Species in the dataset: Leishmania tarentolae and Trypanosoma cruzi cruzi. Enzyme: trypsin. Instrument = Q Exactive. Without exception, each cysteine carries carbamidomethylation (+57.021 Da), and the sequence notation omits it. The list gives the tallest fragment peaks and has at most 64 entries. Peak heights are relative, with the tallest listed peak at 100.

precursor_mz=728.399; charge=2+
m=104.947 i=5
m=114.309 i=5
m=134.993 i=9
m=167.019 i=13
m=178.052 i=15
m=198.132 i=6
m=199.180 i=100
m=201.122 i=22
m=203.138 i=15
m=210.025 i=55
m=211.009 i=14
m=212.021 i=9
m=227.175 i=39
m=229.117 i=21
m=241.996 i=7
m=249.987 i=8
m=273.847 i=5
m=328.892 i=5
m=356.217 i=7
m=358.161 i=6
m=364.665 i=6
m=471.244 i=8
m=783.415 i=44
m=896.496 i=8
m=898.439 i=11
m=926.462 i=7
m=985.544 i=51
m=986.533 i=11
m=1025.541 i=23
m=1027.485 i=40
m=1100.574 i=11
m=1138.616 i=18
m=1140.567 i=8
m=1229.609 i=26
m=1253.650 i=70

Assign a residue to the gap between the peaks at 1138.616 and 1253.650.
The residue mass of aspartate (D) is 115.027, which matches the gap of 115.034.

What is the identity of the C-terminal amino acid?
That is alanine (A).

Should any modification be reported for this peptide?
No, none.

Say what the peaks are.
203.138,y2
985.544,y9
1100.574,y10
1229.609,y11
227.175,b2
356.217,b3
471.244,b4
1025.541,b9
1138.616,b10
1253.650,b11
199.180,a2
201.122,int. LD-CO
229.117,int. LD
358.161,int. IED

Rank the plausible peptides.
LIEDPARMVLDLA
Certainty: 99%